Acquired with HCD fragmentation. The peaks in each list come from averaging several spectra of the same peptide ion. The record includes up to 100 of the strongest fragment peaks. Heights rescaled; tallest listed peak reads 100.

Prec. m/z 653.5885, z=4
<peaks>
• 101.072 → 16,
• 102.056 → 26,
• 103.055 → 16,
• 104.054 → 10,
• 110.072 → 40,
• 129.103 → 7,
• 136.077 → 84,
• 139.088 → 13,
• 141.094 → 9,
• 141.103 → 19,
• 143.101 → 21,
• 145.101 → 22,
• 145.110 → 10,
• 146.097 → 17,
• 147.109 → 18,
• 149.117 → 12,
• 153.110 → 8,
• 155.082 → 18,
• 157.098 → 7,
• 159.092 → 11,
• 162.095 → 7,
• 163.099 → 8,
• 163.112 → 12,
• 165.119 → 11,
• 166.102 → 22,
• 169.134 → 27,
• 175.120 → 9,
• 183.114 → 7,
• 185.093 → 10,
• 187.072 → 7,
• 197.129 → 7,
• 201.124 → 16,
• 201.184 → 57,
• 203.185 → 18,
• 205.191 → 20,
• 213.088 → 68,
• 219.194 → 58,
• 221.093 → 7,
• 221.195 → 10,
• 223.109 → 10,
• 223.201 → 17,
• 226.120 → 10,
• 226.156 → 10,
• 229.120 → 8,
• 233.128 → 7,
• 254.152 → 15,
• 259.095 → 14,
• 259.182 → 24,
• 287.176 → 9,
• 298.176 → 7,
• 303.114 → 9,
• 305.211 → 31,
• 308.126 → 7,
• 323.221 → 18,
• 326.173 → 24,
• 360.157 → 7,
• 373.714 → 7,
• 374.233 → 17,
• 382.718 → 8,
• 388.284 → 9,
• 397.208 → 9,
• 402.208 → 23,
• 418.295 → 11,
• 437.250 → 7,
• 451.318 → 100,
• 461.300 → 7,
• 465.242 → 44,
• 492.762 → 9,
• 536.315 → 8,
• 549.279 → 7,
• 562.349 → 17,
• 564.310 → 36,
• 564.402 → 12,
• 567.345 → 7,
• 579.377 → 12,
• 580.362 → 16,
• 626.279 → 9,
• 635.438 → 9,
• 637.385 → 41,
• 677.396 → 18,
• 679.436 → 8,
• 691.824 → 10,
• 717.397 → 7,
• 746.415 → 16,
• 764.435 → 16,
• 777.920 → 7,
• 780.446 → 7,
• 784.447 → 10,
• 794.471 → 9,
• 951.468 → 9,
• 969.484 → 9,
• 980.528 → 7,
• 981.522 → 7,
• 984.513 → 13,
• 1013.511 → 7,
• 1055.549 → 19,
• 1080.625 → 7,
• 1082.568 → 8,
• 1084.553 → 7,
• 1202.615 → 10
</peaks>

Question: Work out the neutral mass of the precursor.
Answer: Neutral mass: 2610.325 Da; formula: (m/z − 1.00728) × 4.

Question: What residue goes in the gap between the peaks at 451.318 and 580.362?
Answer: Observed difference: 129.044. Matching residue: glutamate (E). Residue mass: 129.043.

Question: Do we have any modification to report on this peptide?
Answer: Yes, an iTRAQ 8-plex tag on the N-terminus, carbamidomethylation on C1 and an iTRAQ 8-plex tag on K18.

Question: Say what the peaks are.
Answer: 451.318 (y1 +K[+304.2054]); 580.362 (y2 +E); 637.385 (y3 +G); 784.447 (y4 +F); 1013.511 (y6 +ND); 1084.553 (y7 +A); 465.242 (b1 +[+304.2054]-C[+57.0215]); 564.310 (b2 +V); 677.396 (b3 +L); 764.435 (b4 +S); 984.513 (b6 +YG); 1055.549 (b7 +A); 1202.615 (b8 +F); 562.349 (y2-H2O); 746.415 (b4-H2O); 437.250 (a1); 536.315 (a2); 308.126 (SYG internal); 326.173 (PDI internal); 360.157 (FPD internal); 397.208 (PDIA internal); 626.279 (PDIAND internal); 102.056 (imm(E)); 136.077 (imm(Y)); 305.211 (whole tag)

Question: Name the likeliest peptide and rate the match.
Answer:
#1 [+304.2054]-C[+57.0215]VLSYGAFPDIANDFGEK[+304.2054] [99%]

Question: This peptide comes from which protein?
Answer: Hydrogenase-1 large chain (hyaB, P0ACD8), residues 300 to 317.

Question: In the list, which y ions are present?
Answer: y1, y2, y3, y4, y6 and y7.